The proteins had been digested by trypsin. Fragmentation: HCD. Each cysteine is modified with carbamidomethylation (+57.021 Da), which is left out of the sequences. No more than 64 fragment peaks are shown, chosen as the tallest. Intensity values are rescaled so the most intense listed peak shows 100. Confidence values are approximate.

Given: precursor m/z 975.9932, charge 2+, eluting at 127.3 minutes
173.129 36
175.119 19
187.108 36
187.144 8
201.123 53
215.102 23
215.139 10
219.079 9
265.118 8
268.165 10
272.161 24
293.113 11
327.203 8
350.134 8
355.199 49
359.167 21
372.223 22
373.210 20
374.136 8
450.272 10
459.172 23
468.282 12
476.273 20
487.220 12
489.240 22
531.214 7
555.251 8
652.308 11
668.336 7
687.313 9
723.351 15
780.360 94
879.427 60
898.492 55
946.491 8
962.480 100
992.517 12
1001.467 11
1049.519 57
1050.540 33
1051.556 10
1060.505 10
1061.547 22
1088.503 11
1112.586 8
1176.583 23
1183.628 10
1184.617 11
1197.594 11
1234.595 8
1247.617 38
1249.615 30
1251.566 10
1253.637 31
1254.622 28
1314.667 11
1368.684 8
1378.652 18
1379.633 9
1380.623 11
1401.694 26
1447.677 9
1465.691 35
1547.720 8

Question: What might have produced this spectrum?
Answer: SLATLSMADVPM[+15.9949]ELSLEK (prob. 99%)

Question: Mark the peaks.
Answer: 476.273 = y_4; 962.480 = y_8; 1061.547 = y_9; 1176.583 = y_10; 1247.617 = y_11; 1378.652 = y_12; 1465.691 = y_13; 201.123 = b_2; 272.161 = b_3; 373.210 = b_4; 898.492 = y_8-CH4SO; 1112.586 = y_10-CH4SO; 1314.667 = y_12-CH4SO; 1401.694 = y_13-CH4SO; 1447.677 = y_13-H2O; 355.199 = b_4-H2O; 468.282 = b_5-H2O; 173.129 = a_2; 374.136 = internal PM[+15.9949]E; 487.220 = internal PM[+15.9949]EL

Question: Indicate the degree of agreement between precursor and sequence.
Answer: Computed m/z 975.9918, giving +1.5 ppm error.